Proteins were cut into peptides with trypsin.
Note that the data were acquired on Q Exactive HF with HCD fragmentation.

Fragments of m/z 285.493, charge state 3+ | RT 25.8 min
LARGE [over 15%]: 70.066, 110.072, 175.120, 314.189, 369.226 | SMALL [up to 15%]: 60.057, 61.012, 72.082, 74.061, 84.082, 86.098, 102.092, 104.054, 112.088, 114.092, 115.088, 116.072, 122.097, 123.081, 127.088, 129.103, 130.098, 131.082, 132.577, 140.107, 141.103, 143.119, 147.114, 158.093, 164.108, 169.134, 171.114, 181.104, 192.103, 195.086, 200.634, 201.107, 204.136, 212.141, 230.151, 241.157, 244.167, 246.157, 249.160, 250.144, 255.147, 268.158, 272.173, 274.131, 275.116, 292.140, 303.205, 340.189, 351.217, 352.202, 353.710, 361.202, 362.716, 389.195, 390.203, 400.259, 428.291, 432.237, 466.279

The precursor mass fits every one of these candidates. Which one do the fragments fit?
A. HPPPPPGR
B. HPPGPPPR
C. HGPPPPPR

Option C. Matched b and y fragment ions: 1 for A, 5 for B and 7 for C.

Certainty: 99%
Matched peaks:
70.066 imm(P)
110.072 imm(H)
112.088 imm(R-NH3)
158.093 y1-NH3
175.120 y1
195.086 b2
255.147 y2-NH3
272.173 y2
274.131 b3-H2O
292.140 b3
351.217 y3-H2O
352.202 y3-NH3
361.202 a4
369.226 y3
389.195 b4
466.279 y4